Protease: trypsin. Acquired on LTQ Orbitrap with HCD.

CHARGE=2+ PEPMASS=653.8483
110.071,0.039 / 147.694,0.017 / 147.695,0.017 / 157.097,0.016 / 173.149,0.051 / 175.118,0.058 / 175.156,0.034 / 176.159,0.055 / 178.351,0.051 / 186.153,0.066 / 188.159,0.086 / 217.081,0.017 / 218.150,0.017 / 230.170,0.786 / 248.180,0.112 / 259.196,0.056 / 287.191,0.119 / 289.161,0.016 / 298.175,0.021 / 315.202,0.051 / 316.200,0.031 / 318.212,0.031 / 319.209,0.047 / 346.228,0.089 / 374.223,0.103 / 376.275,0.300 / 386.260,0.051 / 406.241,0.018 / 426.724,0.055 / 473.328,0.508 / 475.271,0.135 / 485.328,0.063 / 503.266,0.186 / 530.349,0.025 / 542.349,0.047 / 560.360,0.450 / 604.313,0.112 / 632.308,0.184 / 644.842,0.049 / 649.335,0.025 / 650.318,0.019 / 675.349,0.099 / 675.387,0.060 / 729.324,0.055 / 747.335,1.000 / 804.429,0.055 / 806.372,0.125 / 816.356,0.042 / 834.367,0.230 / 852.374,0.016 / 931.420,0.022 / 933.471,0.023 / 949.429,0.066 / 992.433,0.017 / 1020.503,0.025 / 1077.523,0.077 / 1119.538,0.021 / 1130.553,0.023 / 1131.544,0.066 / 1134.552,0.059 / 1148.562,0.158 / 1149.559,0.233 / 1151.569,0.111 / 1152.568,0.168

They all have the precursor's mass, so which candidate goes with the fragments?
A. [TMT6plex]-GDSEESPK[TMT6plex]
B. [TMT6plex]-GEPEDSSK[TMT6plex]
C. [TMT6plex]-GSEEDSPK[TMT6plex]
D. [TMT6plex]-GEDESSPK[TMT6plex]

Selected: C, [TMT6plex]-GSEEDSPK[TMT6plex]. Counting the matched b and y ions gives 8 for A, 4 for B, 14 for C and 8 for D.

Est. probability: 99%
What each peak is: int. SE = 217.081 | cleaved tag = 230.170 | a1 = 259.196 | b1 = 287.191 | a2 = 346.228 | b2 = 374.223 | y1 = 376.275 | y2 = 473.328 | a3 = 475.271 | b3 = 503.266 | y3-18 = 542.349 | y3 = 560.360 | a4 = 604.313 | b4 = 632.308 | parent-18^2 = 644.842 | y4 = 675.387 | b5-18 = 729.324 | b5 = 747.335 | y5 = 804.429 | a6 = 806.372 | b6-18 = 816.356 | b6 = 834.367 | b7 = 931.420 | y6 = 933.471 | y7 = 1020.503